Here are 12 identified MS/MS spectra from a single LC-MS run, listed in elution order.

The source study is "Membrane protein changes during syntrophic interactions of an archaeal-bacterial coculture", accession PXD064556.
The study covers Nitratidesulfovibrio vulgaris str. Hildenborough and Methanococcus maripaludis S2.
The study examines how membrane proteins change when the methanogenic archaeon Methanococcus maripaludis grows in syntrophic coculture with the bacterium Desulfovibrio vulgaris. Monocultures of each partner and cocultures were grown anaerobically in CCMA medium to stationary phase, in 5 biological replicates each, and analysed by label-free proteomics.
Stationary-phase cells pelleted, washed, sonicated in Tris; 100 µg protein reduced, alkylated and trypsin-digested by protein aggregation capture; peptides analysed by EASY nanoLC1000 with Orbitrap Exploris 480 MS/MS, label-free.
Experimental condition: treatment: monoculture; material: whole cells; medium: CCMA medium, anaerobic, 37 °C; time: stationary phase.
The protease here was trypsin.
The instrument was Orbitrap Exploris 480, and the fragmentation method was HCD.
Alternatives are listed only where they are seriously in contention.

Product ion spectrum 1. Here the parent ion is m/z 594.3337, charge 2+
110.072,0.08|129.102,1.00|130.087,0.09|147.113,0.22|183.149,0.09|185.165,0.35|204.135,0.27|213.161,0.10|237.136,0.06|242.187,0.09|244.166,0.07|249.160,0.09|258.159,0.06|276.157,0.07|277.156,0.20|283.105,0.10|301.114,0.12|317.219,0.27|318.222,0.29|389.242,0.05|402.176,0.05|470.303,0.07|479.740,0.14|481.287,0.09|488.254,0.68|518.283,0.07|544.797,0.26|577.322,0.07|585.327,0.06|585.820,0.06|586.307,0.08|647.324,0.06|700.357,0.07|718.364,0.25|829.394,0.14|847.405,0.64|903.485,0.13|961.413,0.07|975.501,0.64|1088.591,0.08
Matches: {"VLKEAEELEK": "99%"}
Assigned peaks:
m/z 129.102: y_1-H2O
m/z 130.087: y_1-NH3
m/z 147.113: y_1
m/z 185.165: a_2
m/z 213.161: b_2
m/z 242.187: internal-LK
m/z 276.157: y_2
m/z 389.242: y_3
m/z 470.303: b_4
m/z 479.740: y_8-NH3^2+
m/z 488.254: y_8^2+
m/z 518.283: y_4
m/z 544.797: y_9^2+
m/z 585.327: precursor-H2O^2+
m/z 585.820: precursor-NH3^2+
m/z 647.324: y_5
m/z 700.357: y_6-H2O
m/z 718.364: y_6
m/z 829.394: y_7-H2O
m/z 847.405: y_7
m/z 975.501: y_8
m/z 1088.591: y_9

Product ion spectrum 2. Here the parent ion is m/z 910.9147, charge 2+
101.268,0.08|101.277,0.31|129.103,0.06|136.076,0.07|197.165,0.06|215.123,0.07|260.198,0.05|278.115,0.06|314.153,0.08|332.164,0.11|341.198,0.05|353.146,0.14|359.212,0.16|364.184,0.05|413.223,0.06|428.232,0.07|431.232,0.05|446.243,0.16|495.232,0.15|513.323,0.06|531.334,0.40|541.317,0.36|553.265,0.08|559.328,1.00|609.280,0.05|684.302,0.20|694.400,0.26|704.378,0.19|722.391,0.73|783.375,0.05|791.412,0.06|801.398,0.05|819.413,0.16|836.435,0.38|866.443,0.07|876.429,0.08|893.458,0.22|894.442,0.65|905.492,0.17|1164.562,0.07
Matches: {"TDYNYGSDPYNRDIK": "90%"}
Assigned peaks:
m/z 129.103: y_1-H2O
m/z 136.076: imm(Y)
m/z 260.198: y_2
m/z 513.323: y_4-H2O
m/z 531.334: y_4
m/z 791.412: y_6-NH3
m/z 905.492: y_7
m/z 1164.562: y_10

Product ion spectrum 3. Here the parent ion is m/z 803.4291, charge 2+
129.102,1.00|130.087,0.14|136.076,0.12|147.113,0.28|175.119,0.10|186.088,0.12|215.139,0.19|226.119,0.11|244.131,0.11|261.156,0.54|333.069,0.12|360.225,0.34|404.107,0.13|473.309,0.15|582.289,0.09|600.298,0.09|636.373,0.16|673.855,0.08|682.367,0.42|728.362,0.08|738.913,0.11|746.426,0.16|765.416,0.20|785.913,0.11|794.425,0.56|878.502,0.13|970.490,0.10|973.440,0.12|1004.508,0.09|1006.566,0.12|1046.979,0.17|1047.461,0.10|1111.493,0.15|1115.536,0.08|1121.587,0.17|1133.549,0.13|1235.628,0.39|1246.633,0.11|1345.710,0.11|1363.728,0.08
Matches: {"ELKNDQIEYIVNK": "99%"}
Assigned peaks:
m/z 129.102: y_1-H2O
m/z 130.087: y_1-NH3
m/z 136.076: imm(Y)
m/z 147.113: y_1
m/z 215.139: a_2
m/z 244.131: y_2-NH3
m/z 261.156: y_2
m/z 360.225: y_3
m/z 473.309: y_4
m/z 582.289: b_5-H2O
m/z 600.298: b_5
m/z 636.373: y_5
m/z 673.855: y_11-NH3^2+
m/z 682.367: y_11^2+
m/z 728.362: b_6
m/z 738.913: y_12^2+
m/z 765.416: y_6
m/z 794.425: precursor-H2O^2+
m/z 878.502: y_7
m/z 970.490: b_8
m/z 1006.566: y_8
m/z 1115.536: b_9-H2O
m/z 1121.587: y_9
m/z 1133.549: b_9
m/z 1235.628: y_10
m/z 1246.633: b_10
m/z 1345.710: b_11
m/z 1363.728: y_11

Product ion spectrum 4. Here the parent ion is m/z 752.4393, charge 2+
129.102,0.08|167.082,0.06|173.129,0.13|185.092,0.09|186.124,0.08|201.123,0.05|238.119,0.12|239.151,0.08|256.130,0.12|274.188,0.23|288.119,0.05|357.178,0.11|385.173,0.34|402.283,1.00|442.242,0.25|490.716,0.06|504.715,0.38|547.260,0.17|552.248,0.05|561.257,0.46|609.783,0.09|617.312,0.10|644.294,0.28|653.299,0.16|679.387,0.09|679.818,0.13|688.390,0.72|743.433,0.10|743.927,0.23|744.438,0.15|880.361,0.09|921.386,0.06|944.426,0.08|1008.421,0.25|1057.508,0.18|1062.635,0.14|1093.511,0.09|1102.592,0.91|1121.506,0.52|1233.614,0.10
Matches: {"VRADGLYVLDVRK": "90%"}
Assigned peaks:
m/z 129.102: y_1-H2O
m/z 239.151: b_2-NH3
m/z 357.178: internal-ADGL
m/z 402.283: y_3
m/z 442.242: b_4
m/z 679.387: b_12^2+
m/z 743.433: precursor-H2O^2+
m/z 743.927: precursor-NH3^2+
m/z 1062.635: y_9
m/z 1102.592: b_10

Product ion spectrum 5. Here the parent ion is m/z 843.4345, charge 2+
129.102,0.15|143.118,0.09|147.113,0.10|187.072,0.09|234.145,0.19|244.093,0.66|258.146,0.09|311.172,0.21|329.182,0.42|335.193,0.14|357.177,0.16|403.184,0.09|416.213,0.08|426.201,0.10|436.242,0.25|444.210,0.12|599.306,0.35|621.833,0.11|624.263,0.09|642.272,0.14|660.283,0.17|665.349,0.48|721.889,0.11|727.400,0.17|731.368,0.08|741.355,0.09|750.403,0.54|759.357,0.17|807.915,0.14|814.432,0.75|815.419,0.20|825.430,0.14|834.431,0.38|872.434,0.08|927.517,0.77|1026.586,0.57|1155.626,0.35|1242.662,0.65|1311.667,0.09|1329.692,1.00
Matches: {"ADGLSSEVISKYTTSK": "99%"}
Assigned peaks:
m/z 129.102: y_1-H2O
m/z 147.113: y_1
m/z 187.072: b_2
m/z 234.145: y_2
m/z 244.093: b_3
m/z 258.146: internal-GLS
m/z 329.182: a_4
m/z 335.193: y_3
m/z 357.177: b_4
m/z 403.184: internal-SSEV
m/z 416.213: a_5
m/z 426.201: b_5-H2O
m/z 436.242: y_4
m/z 444.210: b_5
m/z 599.306: y_5
m/z 621.833: y_11^2+
m/z 642.272: b_7-H2O
m/z 660.283: b_7
m/z 665.349: y_12^2+
m/z 721.889: y_13^2+
m/z 727.400: y_6
m/z 750.403: y_14^2+
m/z 759.357: b_8
m/z 807.915: y_15^2+
m/z 814.432: y_7
m/z 834.431: precursor-H2O^2+
m/z 872.434: b_9
m/z 927.517: y_8
m/z 1026.586: y_9
m/z 1155.626: y_10
m/z 1242.662: y_11
m/z 1329.692: y_12

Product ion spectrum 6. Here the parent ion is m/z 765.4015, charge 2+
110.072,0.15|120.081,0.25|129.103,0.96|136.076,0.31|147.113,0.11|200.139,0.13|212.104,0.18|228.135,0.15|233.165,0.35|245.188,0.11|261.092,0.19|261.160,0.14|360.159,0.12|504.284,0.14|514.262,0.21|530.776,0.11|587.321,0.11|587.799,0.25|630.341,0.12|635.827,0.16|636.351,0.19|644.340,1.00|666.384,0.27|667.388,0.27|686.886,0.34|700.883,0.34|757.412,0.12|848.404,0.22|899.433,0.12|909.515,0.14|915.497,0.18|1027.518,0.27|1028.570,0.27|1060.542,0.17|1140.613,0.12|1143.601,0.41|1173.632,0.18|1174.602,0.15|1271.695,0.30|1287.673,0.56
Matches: {"MEVYVLEPPEPVK": "90%"}
Assigned peaks:
m/z 129.103: y_1-H2O
m/z 136.076: imm(Y)
m/z 147.113: y_1
m/z 261.092: b_2
m/z 360.159: b_3
m/z 666.384: y_6

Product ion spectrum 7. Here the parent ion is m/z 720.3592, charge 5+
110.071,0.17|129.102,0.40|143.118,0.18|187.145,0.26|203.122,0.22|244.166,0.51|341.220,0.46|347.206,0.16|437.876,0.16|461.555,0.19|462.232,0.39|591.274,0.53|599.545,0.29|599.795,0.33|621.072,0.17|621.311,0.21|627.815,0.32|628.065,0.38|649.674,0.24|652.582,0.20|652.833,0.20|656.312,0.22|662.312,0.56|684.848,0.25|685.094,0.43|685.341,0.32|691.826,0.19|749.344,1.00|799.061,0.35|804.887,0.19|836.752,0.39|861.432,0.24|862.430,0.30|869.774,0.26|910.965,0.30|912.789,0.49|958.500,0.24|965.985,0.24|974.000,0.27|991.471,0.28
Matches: {"SREENLKDAMHAVEYAKDHGLIVELSAEDATR": "90%"}
Assigned peaks:
m/z 110.071: imm(H)
m/z 347.206: y_3
m/z 437.876: b_11^3+
m/z 461.555: b_12^3+
m/z 462.232: y_4
m/z 591.274: y_5
m/z 656.312: b_11^2+
m/z 662.312: y_6
m/z 691.826: b_12^2+
m/z 749.344: y_7
m/z 799.061: b_21^3+
m/z 836.752: b_22^3+
m/z 862.430: y_8
m/z 869.774: b_23^3+
m/z 912.789: b_24^3+
m/z 991.471: y_9

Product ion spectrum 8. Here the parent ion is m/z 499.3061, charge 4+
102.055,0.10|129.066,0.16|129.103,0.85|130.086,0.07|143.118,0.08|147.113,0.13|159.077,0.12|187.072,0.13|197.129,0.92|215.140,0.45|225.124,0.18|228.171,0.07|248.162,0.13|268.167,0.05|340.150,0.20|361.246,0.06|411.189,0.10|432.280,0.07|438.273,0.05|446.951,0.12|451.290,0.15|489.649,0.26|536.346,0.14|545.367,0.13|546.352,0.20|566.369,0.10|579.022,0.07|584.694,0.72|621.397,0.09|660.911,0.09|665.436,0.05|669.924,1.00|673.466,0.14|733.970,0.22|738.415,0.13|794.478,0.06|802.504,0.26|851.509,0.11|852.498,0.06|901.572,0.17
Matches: {"EIDAVKPGLGLVEKLALTK": "99%"}
Assigned peaks:
m/z 102.055: a_1
m/z 129.103: y_1-H2O
m/z 130.086: y_1-NH3
m/z 147.113: y_1
m/z 159.077: internal-DA-CO
m/z 187.072: internal-DA
m/z 215.140: a_2
m/z 225.124: b_2-H2O
m/z 228.171: internal-VK
m/z 248.162: y_2
m/z 268.167: internal-PGL
m/z 340.150: b_3-H2O
m/z 361.246: y_3
m/z 411.189: b_4-H2O
m/z 432.280: y_4
m/z 438.273: internal-PGLGL
m/z 446.951: y_13^3+
m/z 451.290: y_8^2+
m/z 489.649: y_14^3+
m/z 536.346: y_10^2+
m/z 545.367: y_5
m/z 546.352: y_16^3+
m/z 584.694: y_17^3+
m/z 621.397: y_12^2+
m/z 669.924: y_13^2+
m/z 673.466: y_6
m/z 733.970: y_14^2+
m/z 802.504: y_7
m/z 901.572: y_8

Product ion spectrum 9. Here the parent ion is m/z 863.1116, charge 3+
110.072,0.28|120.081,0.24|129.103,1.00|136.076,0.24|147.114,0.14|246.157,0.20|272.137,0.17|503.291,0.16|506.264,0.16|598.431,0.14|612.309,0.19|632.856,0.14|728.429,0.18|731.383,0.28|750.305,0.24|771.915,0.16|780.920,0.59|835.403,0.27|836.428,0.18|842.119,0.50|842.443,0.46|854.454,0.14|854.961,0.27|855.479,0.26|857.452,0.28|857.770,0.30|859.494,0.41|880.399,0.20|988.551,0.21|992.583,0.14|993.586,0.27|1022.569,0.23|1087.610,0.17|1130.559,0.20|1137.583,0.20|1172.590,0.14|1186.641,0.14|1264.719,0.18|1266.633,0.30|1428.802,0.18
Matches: {"KDM(ox)FDNLKTLVEDYGSLVKEAR": "90%"}
Assigned peaks:
m/z 120.081: imm(F)
m/z 136.076: imm(Y)
m/z 246.157: y_2
m/z 503.291: y_4
m/z 731.383: y_13-NH3^2+
m/z 854.454: y_15^2+
m/z 854.961: y_15^2+ M+1
m/z 859.494: y_8
m/z 880.399: b_7
m/z 1022.569: y_9
m/z 1137.583: y_10
m/z 1172.590: y_20^2+
m/z 1266.633: y_11

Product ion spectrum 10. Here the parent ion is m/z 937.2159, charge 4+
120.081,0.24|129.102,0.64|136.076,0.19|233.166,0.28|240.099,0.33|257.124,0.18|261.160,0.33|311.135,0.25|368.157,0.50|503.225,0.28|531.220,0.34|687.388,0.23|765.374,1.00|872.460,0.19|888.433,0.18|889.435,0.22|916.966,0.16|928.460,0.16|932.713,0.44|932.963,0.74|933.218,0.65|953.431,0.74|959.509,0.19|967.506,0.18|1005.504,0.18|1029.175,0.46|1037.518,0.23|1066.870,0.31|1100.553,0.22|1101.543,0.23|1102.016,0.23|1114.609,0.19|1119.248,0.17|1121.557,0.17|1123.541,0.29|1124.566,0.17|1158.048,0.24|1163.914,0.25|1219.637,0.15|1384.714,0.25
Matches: {"QQAGYLADEDVLKIESVLEDPATHGIPSWM(ox)FNR": "90%"}
Assigned peaks:
m/z 120.081: imm(F)
m/z 136.076: imm(Y)
m/z 240.099: b_2-NH3
m/z 257.124: b_2
m/z 311.135: b_3-NH3
m/z 368.157: b_4-NH3
m/z 531.220: b_5-NH3
m/z 765.374: y_13^2+
m/z 889.435: y_7-CH4SO
m/z 932.713: precursor-H2O^4+
m/z 932.963: precursor-NH3^4+
m/z 933.218: precursor-NH3^4+ M+1
m/z 953.431: y_7
m/z 1005.504: y_26^3+
m/z 1029.175: y_27^3+
m/z 1066.870: y_28^3+
m/z 1100.553: b_20-NH3^2+
m/z 1123.541: y_9
m/z 1163.914: y_31^3+

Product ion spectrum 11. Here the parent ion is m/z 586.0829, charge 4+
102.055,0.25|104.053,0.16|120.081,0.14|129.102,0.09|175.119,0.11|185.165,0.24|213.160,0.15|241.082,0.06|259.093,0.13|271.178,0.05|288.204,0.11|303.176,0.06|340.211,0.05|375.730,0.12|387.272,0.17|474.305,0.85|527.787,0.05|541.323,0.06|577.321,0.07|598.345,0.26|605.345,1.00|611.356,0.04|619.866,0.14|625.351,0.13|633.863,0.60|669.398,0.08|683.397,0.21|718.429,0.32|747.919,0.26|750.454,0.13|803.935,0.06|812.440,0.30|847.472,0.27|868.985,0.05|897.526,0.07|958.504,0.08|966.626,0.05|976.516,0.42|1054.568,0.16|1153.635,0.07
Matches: {"IVKNKNGLVDNAVEELMSVLR": "99%"}
Assigned peaks:
m/z 102.055: imm(E)
m/z 104.053: imm(M)
m/z 175.119: y_1
m/z 185.165: a_2
m/z 213.160: b_2
m/z 241.082: internal-EE-H2O
m/z 259.093: internal-EE
m/z 271.178: y_2-NH3
m/z 288.204: y_2
m/z 303.176: y_5^2+
m/z 387.272: y_3
m/z 474.305: y_4
m/z 541.323: b_10^2+
m/z 598.345: b_11^2+
m/z 605.345: y_5
m/z 625.351: b_12-NH3^2+
m/z 633.863: b_12^2+
m/z 683.397: b_13^2+
m/z 718.429: y_6
m/z 747.919: b_14^2+
m/z 812.440: b_15^2+
m/z 847.472: y_7
m/z 868.985: b_16^2+
m/z 958.504: y_8-H2O
m/z 976.516: y_8

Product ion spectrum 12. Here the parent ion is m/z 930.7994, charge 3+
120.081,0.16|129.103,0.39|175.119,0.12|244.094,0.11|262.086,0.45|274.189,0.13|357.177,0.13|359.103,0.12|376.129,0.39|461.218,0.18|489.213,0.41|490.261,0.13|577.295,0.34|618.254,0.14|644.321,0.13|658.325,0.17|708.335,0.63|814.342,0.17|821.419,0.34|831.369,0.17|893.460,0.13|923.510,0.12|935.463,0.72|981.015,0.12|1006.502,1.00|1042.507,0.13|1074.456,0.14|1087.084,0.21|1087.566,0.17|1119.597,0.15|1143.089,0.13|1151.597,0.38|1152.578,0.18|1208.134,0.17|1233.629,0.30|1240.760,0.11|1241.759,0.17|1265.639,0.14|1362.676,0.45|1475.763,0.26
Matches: {"M(ox)NNIENVDQKLIENLANLMSSEVR": "99%"}
Assigned peaks:
m/z 175.119: y_1
m/z 244.094: internal-EN
m/z 262.086: b_2
m/z 274.189: y_2
m/z 357.177: internal-NIE
m/z 359.103: b_3-NH3
m/z 376.129: b_3
m/z 461.218: a_4
m/z 489.213: b_4
m/z 490.261: y_4
m/z 577.295: y_5
m/z 618.254: b_5
m/z 658.325: b_11^2+
m/z 708.335: y_6
m/z 814.342: b_7-NH3
m/z 821.419: y_7
m/z 831.369: b_7
m/z 935.463: y_8
m/z 1006.502: y_9
m/z 1074.456: b_9
m/z 1087.084: y_19^2+
m/z 1119.597: y_10
m/z 1143.089: y_20-NH3^2+
m/z 1151.597: y_20^2+
m/z 1208.134: y_21^2+
m/z 1233.629: y_11
m/z 1362.676: y_12
m/z 1475.763: y_13